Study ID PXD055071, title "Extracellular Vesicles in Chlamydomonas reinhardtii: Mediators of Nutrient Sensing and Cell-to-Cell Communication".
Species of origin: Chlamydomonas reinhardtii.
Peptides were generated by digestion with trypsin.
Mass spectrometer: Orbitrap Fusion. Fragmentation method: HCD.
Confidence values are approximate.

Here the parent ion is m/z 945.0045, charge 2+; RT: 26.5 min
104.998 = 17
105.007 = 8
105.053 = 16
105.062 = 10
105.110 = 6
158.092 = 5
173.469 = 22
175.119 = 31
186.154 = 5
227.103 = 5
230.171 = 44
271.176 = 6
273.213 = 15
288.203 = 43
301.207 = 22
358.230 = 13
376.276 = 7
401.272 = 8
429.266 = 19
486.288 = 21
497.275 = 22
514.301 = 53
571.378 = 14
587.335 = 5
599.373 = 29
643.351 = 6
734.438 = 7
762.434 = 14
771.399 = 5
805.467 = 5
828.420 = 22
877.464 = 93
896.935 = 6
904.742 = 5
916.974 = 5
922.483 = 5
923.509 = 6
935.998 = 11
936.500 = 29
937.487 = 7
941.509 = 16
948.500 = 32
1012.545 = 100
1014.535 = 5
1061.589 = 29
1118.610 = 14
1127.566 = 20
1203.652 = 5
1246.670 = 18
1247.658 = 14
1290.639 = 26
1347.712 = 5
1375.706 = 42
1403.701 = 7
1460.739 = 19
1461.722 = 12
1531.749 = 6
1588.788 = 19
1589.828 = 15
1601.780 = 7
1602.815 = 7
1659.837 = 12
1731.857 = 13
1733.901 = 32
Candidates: {"[TMT6plex]-AGAGLYDALGQEPELR": "99%"}
Modifications: a TMT 6/10/11-plex tag on the N-terminus | Formula: C80[13C]4H134N21[15N]O27 | Theoretical neutral mass: 1887.9893 Da | Mass error: +2.7 ppm | Matched intensity: 77% | Cleavages seen: 14 of 15 | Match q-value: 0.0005 | Source protein: Uncharacterized protein (CHLRE_17g721250v5, A0A2K3CQB1) | Protein's organism: Chlamydomonas reinhardtii | Residues the ladder does not order: P13-E14
Assignments:
104.998 = 17 = ?
105.007 = 8 = ?
105.053 = 16 = ?
105.062 = 10 = ?
105.110 = 6 = ?
158.092 = 5 = y1-NH3
173.469 = 22 = ?
175.119 = 31 = y1
186.154 = 5 = ?
227.103 = 5 = internal EP
230.171 = 44 = intact tag
271.176 = 6 = y2-NH3
273.213 = 15 = a1
288.203 = 43 = y2
301.207 = 22 = b1
358.230 = 13 = b2
376.276 = 7 = ?
401.272 = 8 = a3
429.266 = 19 = b3
486.288 = 21 = b4
497.275 = 22 = y4-NH3
514.301 = 53 = y4
571.378 = 14 = a5
587.335 = 5 = ?
599.373 = 29 = b5
643.351 = 6 = ?
734.438 = 7 = a6
762.434 = 14 = b6
771.399 = 5 = y6
805.467 = 5 = ?
828.420 = 22 = y7
877.464 = 93 = b7
896.935 = 6 = ?
904.742 = 5 = ?
916.974 = 5 = ?
922.483 = 5 = ?
923.509 = 6 = ?
935.998 = 11 = precursor-H2O++
936.500 = 29 = precursor-NH3++
937.487 = 7 = ?
941.509 = 16 = y8
948.500 = 32 = b8
1012.545 = 100 = y9
1014.535 = 5 = ?
1061.589 = 29 = b9
1118.610 = 14 = b10
1127.566 = 20 = y10
1203.652 = 5 = ?
1246.670 = 18 = b11
1247.658 = 14 = ?
1290.639 = 26 = y11
1347.712 = 5 = a12
1375.706 = 42 = b12
1403.701 = 7 = y12
1460.739 = 19 = y13
1461.722 = 12 = ?
1531.749 = 6 = ?
1588.788 = 19 = y15
1589.828 = 15 = ?
1601.780 = 7 = ?
1602.815 = 7 = ?
1659.837 = 12 = ?
1731.857 = 13 = ?
1733.901 = 32 = ?